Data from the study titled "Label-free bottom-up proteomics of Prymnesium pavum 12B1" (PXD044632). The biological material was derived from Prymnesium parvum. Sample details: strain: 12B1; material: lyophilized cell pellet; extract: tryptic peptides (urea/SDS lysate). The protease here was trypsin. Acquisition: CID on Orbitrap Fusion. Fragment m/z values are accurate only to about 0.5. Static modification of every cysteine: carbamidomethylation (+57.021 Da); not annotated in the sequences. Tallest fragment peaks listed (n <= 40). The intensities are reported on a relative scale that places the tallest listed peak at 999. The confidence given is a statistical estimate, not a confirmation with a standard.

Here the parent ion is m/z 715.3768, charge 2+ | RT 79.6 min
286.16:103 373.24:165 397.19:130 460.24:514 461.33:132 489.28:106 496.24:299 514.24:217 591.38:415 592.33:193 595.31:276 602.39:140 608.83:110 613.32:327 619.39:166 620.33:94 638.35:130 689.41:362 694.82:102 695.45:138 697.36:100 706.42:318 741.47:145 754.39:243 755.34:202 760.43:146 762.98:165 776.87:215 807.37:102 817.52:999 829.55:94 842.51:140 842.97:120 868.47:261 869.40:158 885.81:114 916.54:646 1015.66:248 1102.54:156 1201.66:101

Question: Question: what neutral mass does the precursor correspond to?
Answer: Result 1428.739 Da; calc: (m/z − 1.00728) × 2.

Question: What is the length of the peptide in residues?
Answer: Residues: 14.

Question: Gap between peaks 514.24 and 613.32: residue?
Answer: The gap equals 99.08 and corresponds to valine (V), which has a residue mass of 99.07.

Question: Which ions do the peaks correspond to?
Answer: y8+ at 817.52, y9+ at 916.54, y6+ at 689.41, b6+ at 613.32, prec-H2O++ at 706.42, b5-H2O+ at 496.24, b6-H2O+ at 595.31, y10+ at 1015.66, b5+ at 514.24, y7+ at 760.43, b8+ at 741.47, y5+ at 602.39, b4-H2O+ at 397.19, y4+ at 489.28, b3+ at 286.16, y12+ at 1201.66

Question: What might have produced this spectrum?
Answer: EVGEVVGASLNDIK
Chance of being right: 99%